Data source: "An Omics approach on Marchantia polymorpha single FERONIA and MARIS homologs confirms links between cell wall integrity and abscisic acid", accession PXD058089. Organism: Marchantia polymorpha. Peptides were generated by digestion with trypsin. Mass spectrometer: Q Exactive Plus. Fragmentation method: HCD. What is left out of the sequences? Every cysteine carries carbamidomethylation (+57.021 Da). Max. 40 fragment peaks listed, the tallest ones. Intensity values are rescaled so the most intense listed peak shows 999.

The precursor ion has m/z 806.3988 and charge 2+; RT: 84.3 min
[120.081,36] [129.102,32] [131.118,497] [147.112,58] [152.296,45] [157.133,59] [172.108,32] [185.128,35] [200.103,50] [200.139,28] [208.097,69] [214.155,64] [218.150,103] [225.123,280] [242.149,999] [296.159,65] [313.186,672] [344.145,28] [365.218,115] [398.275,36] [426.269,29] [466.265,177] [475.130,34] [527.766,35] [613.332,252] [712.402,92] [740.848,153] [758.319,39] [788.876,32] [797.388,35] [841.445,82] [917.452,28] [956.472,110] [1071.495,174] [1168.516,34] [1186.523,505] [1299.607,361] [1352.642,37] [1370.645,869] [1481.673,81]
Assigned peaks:
147.112 → y1
218.150 → y2
365.218 → y3
466.265 → y4
613.332 → y5
712.402 → y6
841.445 → y7
956.472 → y8
1071.495 → y9
1186.523 → y10
1299.607 → y11
1370.645 → y12
242.149 → b2
313.186 → b3
426.269 → b4
129.102 → y1-H2O
200.139 → y2-H2O
1168.516 → y10-H2O
1352.642 → y12-H2O
1481.673 → y13-NH3
740.848 → y13-H2O^2
225.123 → b2-NH3
296.159 → b3-NH3
214.155 → a2
398.275 → a4
797.388 → precursor-H2O^2
157.133 → AL-CO internal
172.108 → QA-CO internal
185.128 → AL internal
200.103 → QA internal
344.145 → LDD internal
475.130 → DDDE internal
120.081 → immonium F
Ranking:
* LQALDDDEVFTFAK (very strong)
Monoisotopic mass: 1610.7828 Da
Error: +0.2 ppm
Matched intensity: 88%
Bond coverage: 12 of 13
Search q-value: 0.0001
Protein: pyridoxal 5'-phosphate synthase (glutamine hydrolyzing) (AXG93_2590s1040, A0A176VQC0)
Protein positions: 190-203
Species: Marchantia polymorpha
Precursor neutral mass: 1610.783 Da
Residues the ladder does not order: L1-Q2